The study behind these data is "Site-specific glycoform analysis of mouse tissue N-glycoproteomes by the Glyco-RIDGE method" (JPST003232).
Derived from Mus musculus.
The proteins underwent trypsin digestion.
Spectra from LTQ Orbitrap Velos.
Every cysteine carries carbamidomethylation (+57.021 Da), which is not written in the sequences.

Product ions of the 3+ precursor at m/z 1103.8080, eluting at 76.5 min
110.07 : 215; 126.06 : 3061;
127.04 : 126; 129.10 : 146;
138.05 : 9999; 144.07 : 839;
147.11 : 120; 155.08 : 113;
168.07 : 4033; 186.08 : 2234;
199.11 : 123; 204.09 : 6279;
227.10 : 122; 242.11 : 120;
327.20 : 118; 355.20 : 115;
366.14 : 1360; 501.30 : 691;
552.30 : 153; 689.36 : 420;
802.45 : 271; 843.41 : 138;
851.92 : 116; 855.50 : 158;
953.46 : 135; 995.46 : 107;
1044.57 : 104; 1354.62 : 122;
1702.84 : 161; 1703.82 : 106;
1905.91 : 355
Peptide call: DNATQEEILHYLEK, glycosylated (about 1607 Da of glycan, composition uncertain) (fairly high, 90%)
Measured neutral mass: 3308.402 Da
Matched peaks:
  147.11 y1
  552.30 y4
  689.36 y5
  802.45 y6
  1044.57 y8
  129.10 y1-H2O
  138.05 HexNAc fragment oxonium
  144.07 HexNAc fragment oxonium
  168.07 HexNAc-2H2O oxonium
  186.08 HexNAc-H2O oxonium
  204.09 HexNAc oxonium
  366.14 HexHexNAc oxonium
  851.92 Y0^2+
  953.46 Y1^2+
  1702.84 Y0
  1905.91 Y1
  110.07 immonium H